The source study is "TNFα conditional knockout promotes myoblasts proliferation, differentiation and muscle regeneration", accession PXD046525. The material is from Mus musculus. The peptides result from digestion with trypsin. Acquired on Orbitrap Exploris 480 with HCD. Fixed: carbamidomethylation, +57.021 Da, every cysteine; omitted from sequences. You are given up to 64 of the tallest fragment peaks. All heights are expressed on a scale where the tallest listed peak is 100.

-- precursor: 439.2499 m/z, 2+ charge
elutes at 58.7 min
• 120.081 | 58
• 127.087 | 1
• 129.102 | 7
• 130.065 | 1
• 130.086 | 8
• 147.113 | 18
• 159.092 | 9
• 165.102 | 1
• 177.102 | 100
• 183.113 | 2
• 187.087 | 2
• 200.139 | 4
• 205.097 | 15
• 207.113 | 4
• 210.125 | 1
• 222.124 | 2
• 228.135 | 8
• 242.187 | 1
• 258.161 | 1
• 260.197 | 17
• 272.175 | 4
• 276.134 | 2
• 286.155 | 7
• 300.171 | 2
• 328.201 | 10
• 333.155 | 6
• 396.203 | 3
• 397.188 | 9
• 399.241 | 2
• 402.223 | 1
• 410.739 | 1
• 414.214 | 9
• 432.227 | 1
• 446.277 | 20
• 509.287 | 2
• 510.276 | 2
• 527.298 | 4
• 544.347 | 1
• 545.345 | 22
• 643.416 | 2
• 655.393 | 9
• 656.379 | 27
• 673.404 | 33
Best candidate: GFQVWLK, near certain, 99%
Modifications: none; Molecular formula: C44H64N10O9; Precursor mass error: -0.6 ppm; Share of listed intensity explained: 88%; Bond coverage: 6 of 6; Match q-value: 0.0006; Protein: Transgelin (Tagln, P37804); Precursor neutral mass: 876.485 Da
Peak annotations: {"120.081": "imm F", "129.102": "y1-H2O", "130.086": "y1-NH3", "147.113": "y1", "159.092": "imm W", "177.102": "a2", "187.087": "b2-H2O", "200.139": "int. QV-CO", "205.097": "b2", "228.135": "int. QV", "242.187": "y2-H2O", "258.161": "int. VW-CO", "260.197": "y2", "272.175": "int. WL-CO", "276.134": "int. FQ", "286.155": "int. VW", "300.171": "int. WL", "333.155": "b3", "399.241": "int. VWL", "402.223": "y6-NH3++", "410.739": "y6++", "414.214": "b4-H2O", "432.227": "b4", "446.277": "y3", "527.298": "int. QVWL", "545.345": "y4", "656.379": "y5-NH3", "673.404": "y5"}